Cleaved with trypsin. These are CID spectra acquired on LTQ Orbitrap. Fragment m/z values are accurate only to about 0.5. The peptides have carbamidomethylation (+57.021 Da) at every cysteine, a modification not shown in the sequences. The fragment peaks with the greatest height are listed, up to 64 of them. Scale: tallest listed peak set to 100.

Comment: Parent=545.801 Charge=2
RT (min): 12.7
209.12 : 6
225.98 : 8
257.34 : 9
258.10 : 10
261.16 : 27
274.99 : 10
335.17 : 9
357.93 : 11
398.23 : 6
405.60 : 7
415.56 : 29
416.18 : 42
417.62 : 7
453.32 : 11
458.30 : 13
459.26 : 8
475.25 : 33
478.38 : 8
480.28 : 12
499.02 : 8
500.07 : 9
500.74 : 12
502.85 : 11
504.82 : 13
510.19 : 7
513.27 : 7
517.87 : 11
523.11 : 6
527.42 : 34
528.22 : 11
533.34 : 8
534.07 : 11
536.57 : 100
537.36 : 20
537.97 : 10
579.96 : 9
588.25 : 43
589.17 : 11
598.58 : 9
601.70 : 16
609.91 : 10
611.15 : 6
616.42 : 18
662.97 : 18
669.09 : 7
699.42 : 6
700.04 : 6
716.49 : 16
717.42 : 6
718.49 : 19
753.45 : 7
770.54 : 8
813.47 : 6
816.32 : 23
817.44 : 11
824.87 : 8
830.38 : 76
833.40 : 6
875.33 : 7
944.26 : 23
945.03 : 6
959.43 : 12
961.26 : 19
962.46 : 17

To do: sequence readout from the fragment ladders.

The precursor ion at m/z 545.801 carries charge 2+, so its neutral mass is 1089.587 Da.

Starting from water plus a proton (19.018), the y series reads from the C-terminus:
y2 274.99: +255.97 = tentatively K/Q + K/Q
y4 475.25: +200.26 = a gap that may be A + E, or L/I + S, or T + V (this step gives no order)
y5 588.25: +113.00 = L/I
y6 716.49: +128.24 = K/Q
y7 830.38: +113.89 = N
y8 959.43: +129.05 = E
From the last y ion up to MH+: 131.16 = M

b series (read from the N-terminus; start 1.007, a proton):
b2 261.16: +260.15 = a gap that may be E + M, or F + L/I, or L/I + M(+15.99), or P + Y (this step gives no order)
b ion 816.32: +555.16 = residues left unassigned
b ion 944.26: +127.94 = K/Q
Gap from the last b ion to MH+ - H2O: 128.32 = K/Q

That gives MEN(K/Q)L[200.26 Da](K/Q)(K/Q); these steps do not settle the rest. Each L may be isoleucine.

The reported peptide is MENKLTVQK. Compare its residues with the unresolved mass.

- TV: calculated 200.116, observed 200.26
Calculated mass 1089.585 Da; observed 1089.587 Da.

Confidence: firm
Peak annotations: 274.99 [y2], 475.25 [y4], 588.25 [y5], 716.49 [y6], 830.38 [y7], 416.18 [y7 2+], 959.43 [y8], 480.28 [y8 2+], 261.16 [b2], 816.32 [b7], 944.26 [b8], 258.10 [y2-NH3], 813.47 [y7-NH3], 357.93 [b3-NH3], 536.57 [precursor-H2O 2+], 589.17 [y5 13C], 817.44 [b7 13C]